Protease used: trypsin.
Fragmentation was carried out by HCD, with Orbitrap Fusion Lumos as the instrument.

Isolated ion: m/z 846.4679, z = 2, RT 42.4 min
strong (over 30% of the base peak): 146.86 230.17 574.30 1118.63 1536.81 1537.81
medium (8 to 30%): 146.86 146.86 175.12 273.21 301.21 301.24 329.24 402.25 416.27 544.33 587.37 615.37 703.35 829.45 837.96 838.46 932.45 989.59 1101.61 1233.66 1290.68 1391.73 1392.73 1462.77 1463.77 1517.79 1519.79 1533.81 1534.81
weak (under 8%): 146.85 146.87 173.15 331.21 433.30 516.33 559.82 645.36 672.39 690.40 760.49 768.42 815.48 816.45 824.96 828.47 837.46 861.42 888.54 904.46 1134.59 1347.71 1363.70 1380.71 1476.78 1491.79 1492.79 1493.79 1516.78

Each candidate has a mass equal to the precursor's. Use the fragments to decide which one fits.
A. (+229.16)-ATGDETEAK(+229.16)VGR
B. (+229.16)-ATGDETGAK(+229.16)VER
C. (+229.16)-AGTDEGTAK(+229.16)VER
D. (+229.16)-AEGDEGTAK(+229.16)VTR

B, that is, (+229.16)-ATGDETGAK(+229.16)VER. Count the b and y ions that match: 14 for A, 16 for B, 14 for C and 4 for D.

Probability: 99%
Marked peaks:
- y1, 175.12
- y4, 760.49
- y6, 888.54
- y7, 989.59
- y8, 1118.63
- y8++, 559.82
- y9, 1233.66
- y10, 1290.68
- y11, 1391.73
- b1, 301.21
- b2, 402.25
- b4, 574.30
- b5, 703.35
- b7, 861.42
- b8, 932.45
- b9++, 645.36
- y8-NH3, 1101.61
- a1, 273.21
- a8, 904.46
- precursor-H2O++, 837.46
- precursor-NH3++, 837.96
- int(TGAK(+229.16)), 587.37
- intact tag, 230.17
- precursor-NH3++ iso1, 838.46
- y11 iso1, 1392.73